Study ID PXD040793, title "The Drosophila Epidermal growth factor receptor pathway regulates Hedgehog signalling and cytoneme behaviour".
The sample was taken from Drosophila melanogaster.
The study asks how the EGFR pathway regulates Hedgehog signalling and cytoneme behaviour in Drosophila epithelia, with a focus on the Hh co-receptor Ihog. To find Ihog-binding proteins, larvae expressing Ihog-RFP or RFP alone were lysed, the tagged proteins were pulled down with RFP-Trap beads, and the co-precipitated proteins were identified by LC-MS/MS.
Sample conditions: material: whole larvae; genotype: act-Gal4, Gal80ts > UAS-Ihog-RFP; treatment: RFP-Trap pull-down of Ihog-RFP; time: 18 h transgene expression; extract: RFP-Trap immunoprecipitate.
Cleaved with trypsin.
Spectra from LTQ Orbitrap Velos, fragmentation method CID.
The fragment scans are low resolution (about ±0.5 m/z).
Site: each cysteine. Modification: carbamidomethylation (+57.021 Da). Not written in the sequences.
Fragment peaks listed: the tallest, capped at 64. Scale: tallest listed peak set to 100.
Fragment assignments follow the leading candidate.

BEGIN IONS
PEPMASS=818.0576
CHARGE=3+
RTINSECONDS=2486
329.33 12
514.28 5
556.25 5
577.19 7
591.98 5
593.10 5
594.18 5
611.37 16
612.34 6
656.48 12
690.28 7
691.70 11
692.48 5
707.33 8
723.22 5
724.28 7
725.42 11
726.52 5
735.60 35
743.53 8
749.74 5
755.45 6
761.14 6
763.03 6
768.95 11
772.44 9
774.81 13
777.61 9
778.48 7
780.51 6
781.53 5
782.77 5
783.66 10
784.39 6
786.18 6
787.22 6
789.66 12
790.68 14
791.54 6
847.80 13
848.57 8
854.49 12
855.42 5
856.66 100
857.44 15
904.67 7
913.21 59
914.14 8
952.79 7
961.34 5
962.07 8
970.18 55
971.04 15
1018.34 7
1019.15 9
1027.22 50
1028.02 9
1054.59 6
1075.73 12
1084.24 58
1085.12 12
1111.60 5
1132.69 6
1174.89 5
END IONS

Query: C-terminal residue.
Arginine (R).

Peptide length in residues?
Its length is 24 residues.

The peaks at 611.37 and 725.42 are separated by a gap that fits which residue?
The peaks are 114.05 apart, matching asparagine (N) with residue mass 114.04.

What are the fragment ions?
856.66: y17²⁺
913.21: y18²⁺
1084.24: y21²⁺
970.18: y19²⁺ or b19²⁺
1027.22: y20²⁺
735.60: y15²⁺
611.37: y6
854.49: y8
329.33: y3
656.48: y13²⁺
725.42: y7
743.53: b15²⁺
724.28: b7-NH3
1054.59: y10
612.34: y6 M+1
591.98: y12²⁺
1111.60: y11
726.52: y7 M+1

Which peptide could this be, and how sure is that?
NGNNNNLNQSAEAGSIENPGKPGR, firm

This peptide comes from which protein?
Interference hedgehog (ihog, Q9VM64), residues 838 to 861.

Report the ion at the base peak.
m/z 856.66 represents y17²⁺, namely the last 17 residues (NQSAEAGSIENPGKPGR), charge 2+.

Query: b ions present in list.
b15.